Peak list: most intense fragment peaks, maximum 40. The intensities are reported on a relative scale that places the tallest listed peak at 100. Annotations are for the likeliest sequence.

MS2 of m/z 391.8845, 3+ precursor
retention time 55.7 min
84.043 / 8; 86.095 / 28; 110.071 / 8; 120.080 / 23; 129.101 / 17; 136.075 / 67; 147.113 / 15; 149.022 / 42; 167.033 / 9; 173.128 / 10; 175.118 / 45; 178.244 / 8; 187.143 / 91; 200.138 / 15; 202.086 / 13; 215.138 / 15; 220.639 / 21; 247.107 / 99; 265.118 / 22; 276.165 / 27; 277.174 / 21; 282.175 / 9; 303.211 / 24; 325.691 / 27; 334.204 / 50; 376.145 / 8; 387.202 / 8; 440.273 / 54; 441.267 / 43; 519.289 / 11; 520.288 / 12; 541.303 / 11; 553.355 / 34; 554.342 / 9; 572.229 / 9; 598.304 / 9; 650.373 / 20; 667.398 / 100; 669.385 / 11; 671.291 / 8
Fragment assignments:
175.118 → y1 +R
303.211 → y2 +K
440.273 → y3 +H
220.639 → y3++
553.355 → y4 +L
667.398 → y5 +N
334.204 → y5++
441.267 → y7++ +TI
650.373 → y5-NH3
325.691 → y5-NH3++
376.145 → b3-H2O
265.118 → a2
187.143 → int TI-CO
215.138 → int TI
84.043 → immonium E-H2O
86.095 → immonium L/I
110.071 → immonium H
136.075 → immonium Y
Rank 1: EYTINLHKR
How sure: 0.50
Not ruled out: EYTINIHKR 0.50
Precursor neutral mass: 1172.632 Da

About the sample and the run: Recorded for this sample: organism: Saccharomyces cerevisiae. The proteins were cleaved with trypsin. Method used for fragmentation: HCD.